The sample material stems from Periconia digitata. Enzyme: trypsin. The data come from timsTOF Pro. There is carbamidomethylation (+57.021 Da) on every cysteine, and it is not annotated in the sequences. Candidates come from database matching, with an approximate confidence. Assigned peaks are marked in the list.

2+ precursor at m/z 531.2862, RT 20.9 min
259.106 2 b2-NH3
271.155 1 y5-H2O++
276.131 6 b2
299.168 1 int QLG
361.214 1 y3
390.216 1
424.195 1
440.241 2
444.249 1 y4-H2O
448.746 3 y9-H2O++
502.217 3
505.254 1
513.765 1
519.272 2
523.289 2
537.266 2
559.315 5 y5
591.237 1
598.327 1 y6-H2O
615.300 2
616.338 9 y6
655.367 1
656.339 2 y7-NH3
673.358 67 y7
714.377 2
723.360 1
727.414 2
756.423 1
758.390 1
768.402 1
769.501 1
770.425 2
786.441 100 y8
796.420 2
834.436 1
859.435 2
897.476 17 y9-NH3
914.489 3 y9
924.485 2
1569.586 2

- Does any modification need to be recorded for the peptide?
  No modifications to list.

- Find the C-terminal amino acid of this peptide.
  The residue is arginine (R).

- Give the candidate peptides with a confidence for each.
  #1 FQLGGPTSVR (near certain, 99%)

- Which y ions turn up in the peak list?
  y3, y5, y6, y7, y8 and y9.